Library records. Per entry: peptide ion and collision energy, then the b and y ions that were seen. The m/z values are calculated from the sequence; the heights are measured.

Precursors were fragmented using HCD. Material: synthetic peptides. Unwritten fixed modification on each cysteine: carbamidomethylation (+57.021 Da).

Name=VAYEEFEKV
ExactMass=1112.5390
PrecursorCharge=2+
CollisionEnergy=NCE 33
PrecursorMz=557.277
m/z (Th)	rel_int	Ion
118.086	60	y1
171.113	751	b2
246.181	592	y2
334.176	71	b3
375.224	271	y3
463.219	40	b4
472.224	73	y7(2+)
522.292	302	y4
592.261	24	b5
651.335	444	y5
739.330	22	b6
780.377	504	y6
943.441	999	y7
996.467	85	b8
1014.478	759	y8

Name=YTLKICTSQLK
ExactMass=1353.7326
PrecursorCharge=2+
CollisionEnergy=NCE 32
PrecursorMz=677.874
m/z (Th)	rel_int	Ion
147.113	440	y1
260.197	347	y2
265.118	290	b2
378.202	40	b3
388.255	40	y3
475.287	66	y4
489.276	364	y8(2+)
506.297	70	b4
545.818	368	y9(2+)
576.335	120	y5
596.342	206	y10(2+)
619.381	203	b5
736.366	665	y6
779.412	33	b6
849.450	999	y7
967.492	48	b8
977.545	440	y8
1090.629	270	y9
1095.550	263	b9
1191.677	60	y10
1208.634	131	b10

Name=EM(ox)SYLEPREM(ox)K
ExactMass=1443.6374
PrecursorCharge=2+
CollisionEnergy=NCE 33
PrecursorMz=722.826
m/z (Th)	rel_int	Ion
147.113	32	y1
277.085	228	b2
294.148	60	y2
338.676	13	y5(2+)
364.117	108	b3
403.197	9	y6(2+)
423.191	10	y3
459.739	35	y7(2+)
527.181	47	b4
541.271	49	y8(2+)
579.292	28	y4
584.787	77	y9(2+)
640.265	24	b5
676.345	999	y5
769.307	9	b6
805.387	400	y6
918.471	406	y7
1022.461	12	b8
1081.535	128	y8
1151.504	28	b9
1168.567	285	y9
1298.539	5	b10

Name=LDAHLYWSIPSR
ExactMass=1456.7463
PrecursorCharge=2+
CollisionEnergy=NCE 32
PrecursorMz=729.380
m/z (Th)	rel_int	Ion
175.119	79	y1
229.118	72	b2
262.151	18	y2
300.155	14	b3
359.204	317	y3
437.214	439	b4
472.288	80	y4
550.298	284	b5
559.320	261	y5
579.806	227	y9(2+)
615.325	139	y10(2+)
672.838	55	y11(2+)
713.362	127	b6
745.399	489	y6
899.441	37	b7
908.462	999	y7
986.473	28	b8
1021.547	637	y8
1099.557	12	b9
1158.605	56	y9
1229.643	28	y10

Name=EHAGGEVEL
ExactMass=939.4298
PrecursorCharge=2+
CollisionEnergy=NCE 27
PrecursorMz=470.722
m/z (Th)	rel_int	Ion
132.102	772	y1
261.145	79	y2
267.109	107	b2
338.146	150	b3
452.189	100	b5
581.231	740	b6
680.300	999	b7
809.342	757	b8

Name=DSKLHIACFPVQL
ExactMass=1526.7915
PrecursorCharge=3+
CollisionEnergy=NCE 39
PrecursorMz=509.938
m/z (Th)	rel_int	Ion
132.102	893	y1
203.066	125	b2
260.160	176	y2
291.156	59	b5(2+)
331.161	35	b3
347.698	121	b6(2+)
383.216	235	b7(2+)
444.245	82	b4
456.282	27	y4
463.232	999	b8(2+)
536.766	371	b9(2+)
581.304	328	b5
585.292	53	b10(2+)
694.388	165	b6
765.425	245	b7
925.456	293	b8
1072.524	303	b9
1268.646	17	b11

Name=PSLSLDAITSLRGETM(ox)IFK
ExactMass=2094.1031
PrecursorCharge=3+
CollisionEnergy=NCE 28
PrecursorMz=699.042
m/z (Th)	rel_int	Ion
147.113	159	y1
185.092	556	b2
294.181	156	y2
298.176	199	b3
385.208	187	b4
498.292	57	b5
599.318	59	y10(2+)
613.319	85	b6
684.356	73	b7
706.384	130	y12(2+)
741.903	225	y13(2+)
771.412	235	b15(2+)
799.416	569	y14(2+)
844.930	67	b16(2+)
855.958	400	y15(2+)
899.474	999	y16(2+)
956.016	960	y17(2+)
999.532	875	y18(2+)

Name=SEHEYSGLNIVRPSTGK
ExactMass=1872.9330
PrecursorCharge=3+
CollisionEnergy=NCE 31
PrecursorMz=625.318
m/z (Th)	rel_int	Ion
147.113	368	y1
204.134	253	y2
217.082	142	b2
305.182	45	y3
354.141	654	b3
372.722	42	y7(2+)
429.264	82	y8(2+)
483.183	618	b4
486.285	238	y9(2+)
489.267	318	y5
509.217	100	b9(2+)
542.827	92	y10(2+)
571.338	254	y11(2+)
614.854	625	y12(2+)
645.368	304	y6
646.247	162	b5
693.344	122	b12(2+)
696.386	999	y13(2+)
733.279	82	b6
744.436	678	y7
760.907	970	y14(2+)
790.300	207	b7
829.436	453	y15(2+)
835.910	178	b15(2+)
857.520	218	y8
864.421	220	b16(2+)
903.384	200	b8
971.563	359	y9
1017.427	238	b9
1228.701	63	y12

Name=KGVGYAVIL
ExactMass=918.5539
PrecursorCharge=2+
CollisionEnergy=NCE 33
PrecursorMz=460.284
m/z (Th)	rel_int	Ion
132.102	374	y1
186.124	6	b2
245.186	176	y2
285.192	37	b3
342.214	20	b4
505.277	115	b5
576.314	438	b6
675.382	999	b7
788.466	170	b8